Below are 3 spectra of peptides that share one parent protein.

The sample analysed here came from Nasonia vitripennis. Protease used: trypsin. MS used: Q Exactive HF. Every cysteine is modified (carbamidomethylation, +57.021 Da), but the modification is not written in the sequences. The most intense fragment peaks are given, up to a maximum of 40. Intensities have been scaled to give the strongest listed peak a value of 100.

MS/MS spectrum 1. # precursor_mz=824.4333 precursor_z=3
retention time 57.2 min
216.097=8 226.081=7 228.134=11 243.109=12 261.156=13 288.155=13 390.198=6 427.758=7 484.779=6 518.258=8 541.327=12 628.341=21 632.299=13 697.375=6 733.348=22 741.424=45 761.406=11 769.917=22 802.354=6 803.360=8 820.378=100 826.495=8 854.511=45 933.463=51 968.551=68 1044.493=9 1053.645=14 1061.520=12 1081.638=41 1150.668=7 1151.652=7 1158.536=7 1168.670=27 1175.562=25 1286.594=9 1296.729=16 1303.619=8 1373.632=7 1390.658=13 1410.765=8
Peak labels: 261.156: y2, 390.198: y3, 518.258: y4, 632.299: y5, 733.348: y6, 820.378: y7, 933.463: y8, 1061.520: y9, 1175.562: y10, 1303.619: y11, 1390.658: y12, 628.341: b5, 741.424: b6, 854.511: b7, 427.758: b7++, 968.551: b8, 484.779: b8++, 1081.638: b9, 1168.670: b10, 1296.729: b11, 1410.765: b12, 769.917: b13++, 803.360: y7-NH3, 1044.493: y9-NH3, 1158.536: y10-NH3, 1286.594: y11-NH3, 1373.632: y12-NH3, 697.375: b12-NH3++, 761.406: b13-NH3++, 1053.645: a9, 216.097: internal SQ, 228.134: internal LN, 243.109: internal QN
Matches: {"RLQTELLNLSQNQISTNQENK": "secure, 99%"}

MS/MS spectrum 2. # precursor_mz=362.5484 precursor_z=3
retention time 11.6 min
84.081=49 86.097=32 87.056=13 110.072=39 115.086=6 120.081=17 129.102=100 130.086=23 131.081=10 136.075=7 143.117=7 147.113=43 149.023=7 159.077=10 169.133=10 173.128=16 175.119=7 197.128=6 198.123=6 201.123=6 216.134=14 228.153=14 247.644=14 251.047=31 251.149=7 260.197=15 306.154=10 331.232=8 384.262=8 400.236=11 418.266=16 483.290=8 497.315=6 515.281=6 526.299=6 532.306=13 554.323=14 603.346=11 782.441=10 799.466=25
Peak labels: 147.113: y1, 260.197: y2, 331.232: y3, 418.266: y4, 532.306: y5, 603.346: y6, 799.466: y8, 400.236: y8++, 159.077: b2, 483.290: b5, 554.323: b6, 129.102: y1-H2O, 130.086: y1-NH3, 201.123: y4-NH3++, 515.281: y5-NH3, 782.441: y8-NH3, 131.081: a2, 84.081: imm(K-NH3), 86.097: imm(L/I), 87.056: imm(N)
Matches: {"ASKPVANSALK": "secure, 99%"}

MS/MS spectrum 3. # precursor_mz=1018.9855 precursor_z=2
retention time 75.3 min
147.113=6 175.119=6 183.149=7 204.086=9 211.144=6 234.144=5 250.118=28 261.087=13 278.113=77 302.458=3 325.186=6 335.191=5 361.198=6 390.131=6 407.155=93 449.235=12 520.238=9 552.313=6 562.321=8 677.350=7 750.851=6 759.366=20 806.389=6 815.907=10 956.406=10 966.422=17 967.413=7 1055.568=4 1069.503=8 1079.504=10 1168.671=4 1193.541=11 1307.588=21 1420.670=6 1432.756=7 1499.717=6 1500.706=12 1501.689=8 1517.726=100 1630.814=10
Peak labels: 147.113: y1, 234.144: y2, 335.191: y3, 449.235: y4, 562.321: y5, 677.350: y6, 806.389: y7, 966.422: y8, 1079.504: y9, 1193.541: y10, 1307.588: y11, 1420.670: y12, 1517.726: y13, 759.366: y13++, 1630.814: y14, 815.907: y14++, 278.113: b2, 407.155: b3, 520.238: b4, 1499.717: y13-H2O, 1500.706: y13-NH3, 750.851: y13-NH3++, 261.087: b2-NH3, 390.131: b3-NH3, 250.118: a2, 183.149: internal LP-CO, 211.144: internal LP, 325.186: internal PIN, 552.313: internal PINNL
Matches: {"NYELPINNLCEDINTSK": "secure, 99%"}

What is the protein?
Calcyclin-binding protein (103317197, A0A7M7HEU3).

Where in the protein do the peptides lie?
RLQTELLNLSQNQISTNQENK (37-57), ASKPVANSALK (58-68), NYELPINNLCEDINTSK (123-139).

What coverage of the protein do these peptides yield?
49 of 229 residues; coverage 21%.